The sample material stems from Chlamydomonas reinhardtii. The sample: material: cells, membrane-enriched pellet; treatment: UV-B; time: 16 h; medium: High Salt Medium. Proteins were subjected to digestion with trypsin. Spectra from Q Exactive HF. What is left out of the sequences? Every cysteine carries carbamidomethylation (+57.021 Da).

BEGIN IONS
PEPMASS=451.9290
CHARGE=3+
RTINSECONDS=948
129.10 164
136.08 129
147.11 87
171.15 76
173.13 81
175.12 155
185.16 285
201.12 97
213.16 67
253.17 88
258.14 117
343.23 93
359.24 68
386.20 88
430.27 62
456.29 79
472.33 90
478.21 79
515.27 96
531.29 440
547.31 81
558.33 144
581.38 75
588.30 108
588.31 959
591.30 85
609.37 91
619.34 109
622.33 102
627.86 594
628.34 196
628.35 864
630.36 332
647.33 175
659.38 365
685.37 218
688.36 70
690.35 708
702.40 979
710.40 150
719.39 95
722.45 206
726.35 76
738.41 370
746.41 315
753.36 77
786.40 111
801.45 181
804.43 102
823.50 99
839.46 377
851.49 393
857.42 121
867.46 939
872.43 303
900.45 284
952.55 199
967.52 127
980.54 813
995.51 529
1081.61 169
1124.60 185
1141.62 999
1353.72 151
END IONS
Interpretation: VLIRPIEEEQK [90%]
PTMs: none
Elemental formula: C60H104N16O19
Theoretical neutral mass: 1352.7664 Da
Bond coverage: 4 of 10
Order not shown by the fragments: I3-R4, P5-Q10
Annotated peaks: 129.10 = y1-H2O+, 147.11 = y1+, 185.16 = a2+, 213.16 = b2+, 258.14 = y2-NH3+, 386.20 = y3-H2O+, 619.34 = y10-NH3++, 627.86 = y10++, 872.43 = y7+, 1124.60 = y9-NH3+, 1141.62 = y9+